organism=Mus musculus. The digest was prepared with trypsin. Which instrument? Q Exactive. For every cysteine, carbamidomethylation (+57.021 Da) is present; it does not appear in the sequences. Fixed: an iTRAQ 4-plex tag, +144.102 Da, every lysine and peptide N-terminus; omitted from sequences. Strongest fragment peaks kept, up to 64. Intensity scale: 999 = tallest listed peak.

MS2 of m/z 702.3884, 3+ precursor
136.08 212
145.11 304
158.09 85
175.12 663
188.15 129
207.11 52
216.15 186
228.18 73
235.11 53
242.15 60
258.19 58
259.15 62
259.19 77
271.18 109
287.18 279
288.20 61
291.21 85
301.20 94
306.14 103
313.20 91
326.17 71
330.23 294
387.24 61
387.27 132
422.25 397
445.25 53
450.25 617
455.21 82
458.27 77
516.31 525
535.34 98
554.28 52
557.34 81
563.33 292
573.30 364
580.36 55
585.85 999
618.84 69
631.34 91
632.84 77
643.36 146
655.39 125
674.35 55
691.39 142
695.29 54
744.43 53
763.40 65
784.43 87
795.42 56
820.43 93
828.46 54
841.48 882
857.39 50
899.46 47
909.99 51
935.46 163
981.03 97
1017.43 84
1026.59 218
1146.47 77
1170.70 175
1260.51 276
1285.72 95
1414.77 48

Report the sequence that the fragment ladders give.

Neutral mass 2104.143 Da (precursor m/z 702.3884, 3+).

The y ladder begins at 19.018 (water plus a proton) and is read from the C-terminus:
y1 175.12: +156.10 = R
y2 288.20: +113.08 = L/I
y3 387.27: +99.07 = V
y4 516.31: +129.04 = E
y5 631.34: +115.03 = D
y6 744.43: +113.09 = L/I
y7 841.48: +97.05 = P
y9 1170.70: +329.22 = a gap that fits G + K(+144.10) (order open)
y10 1285.72: +115.02 = maybe D
y11 1414.77: +129.05 = E
Step from the last y ion to MH+: 690.38 = a gap, left open

b series, N-terminal end first, starting from the mass of a proton (1.007):
b1 216.15: +215.14 = A with the terminal +144.10
b2 287.18: +71.03 = A
b3 450.25: +163.07 = Y
b4 563.33: +113.08 = L/I
b5 691.39: +128.06 = Q
b6 820.43: +129.04 = E
b7 935.46: +115.03 = maybe D

That gives AAYLQE[115.03 Da][329.22 Da]PLDEVLR; these steps do not settle the rest. L is written for L/I.

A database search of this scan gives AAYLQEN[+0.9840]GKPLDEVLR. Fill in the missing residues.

115.03 = N[+0.9840] (calculated 115.027)
329.22 = GK[+144.1021] (calculated 329.218)
Total: 2104.141 Da calculated, 2104.143 Da from the precursor.

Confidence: 99%
Ion assignments: y1 at 175.12, y2 at 288.20, y3 at 387.27, y4 at 516.31, y5 at 631.34, y6 at 744.43, y7 at 841.48, y8²⁺ at 557.34, y9 at 1170.70, y9²⁺ at 585.85, y10 at 1285.72, y10²⁺ at 643.36, y11 at 1414.77, y13²⁺ at 828.46, y14²⁺ at 909.99, b1 at 216.15, b2 at 287.18, b3 at 450.25, b4 at 563.33, b5 at 691.39, b6 at 820.43, b7 at 935.46, b9²⁺ at 632.84, b12²⁺ at 795.42, y1-NH3 at 158.09, y2-NH3 at 271.18, y12-NH3²⁺ at 763.40, a1 at 188.15, a2 at 259.19, a3 at 422.25, a4 at 535.34, int. AY-CO at 207.11, int. AY at 235.11, int. LQ at 242.15, int. PLD at 326.17, int. GK at 330.23, int. N[+0.9840]GK at 445.25, int. PLDE at 455.21, int. PLDEV at 554.28, Imm-Y at 136.08, whole tag at 145.11